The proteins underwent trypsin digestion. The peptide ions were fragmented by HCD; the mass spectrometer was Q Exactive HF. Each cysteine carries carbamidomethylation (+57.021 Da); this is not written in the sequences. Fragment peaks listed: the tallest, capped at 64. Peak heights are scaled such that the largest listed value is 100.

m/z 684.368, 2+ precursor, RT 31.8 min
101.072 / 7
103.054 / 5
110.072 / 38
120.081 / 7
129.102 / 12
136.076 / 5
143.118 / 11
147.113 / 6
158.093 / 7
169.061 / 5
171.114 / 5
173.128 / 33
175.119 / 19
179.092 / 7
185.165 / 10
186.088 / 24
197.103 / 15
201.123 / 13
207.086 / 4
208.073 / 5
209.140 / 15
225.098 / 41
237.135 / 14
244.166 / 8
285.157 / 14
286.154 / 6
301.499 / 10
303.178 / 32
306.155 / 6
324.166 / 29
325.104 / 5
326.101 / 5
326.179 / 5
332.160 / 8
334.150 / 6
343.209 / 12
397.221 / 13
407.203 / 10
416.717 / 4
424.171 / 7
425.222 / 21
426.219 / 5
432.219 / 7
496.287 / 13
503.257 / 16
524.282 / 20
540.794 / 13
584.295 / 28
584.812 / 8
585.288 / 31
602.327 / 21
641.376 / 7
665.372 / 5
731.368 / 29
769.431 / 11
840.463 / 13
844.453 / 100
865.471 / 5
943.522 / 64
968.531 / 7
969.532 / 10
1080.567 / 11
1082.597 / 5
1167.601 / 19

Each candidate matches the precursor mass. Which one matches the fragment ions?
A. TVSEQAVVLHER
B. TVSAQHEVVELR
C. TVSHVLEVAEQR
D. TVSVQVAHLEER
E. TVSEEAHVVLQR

Best fit: C

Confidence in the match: 0.99
Ions assigned: 844.453 -> y7 | 943.522 -> y8 | 225.098 -> internal SH | 110.072 -> imm. H | 173.128 -> a2 | 303.178 -> y2 | 731.368 -> y6 | 324.166 -> internal VSH | 602.327 -> y5 | 524.282 -> b5 | 1167.601 -> y10 | 175.119 -> y1 | 503.257 -> y4 | 197.103 -> internal SH-CO | 209.140 -> internal HV-CO | 237.135 -> internal HV | 540.794 -> y9^2+ | 201.123 -> b2 | 496.287 -> a5 | 143.118 -> internal VA-CO | 407.203 -> b4-H2O | 158.093 -> y1-NH3 | 101.072 -> imm. Q | 432.219 -> y3 | 306.155 -> internal VSH-H2O | 286.154 -> y2-NH3 | 171.114 -> internal VA | 865.471 -> b8 | 207.086 -> internal SH-H2O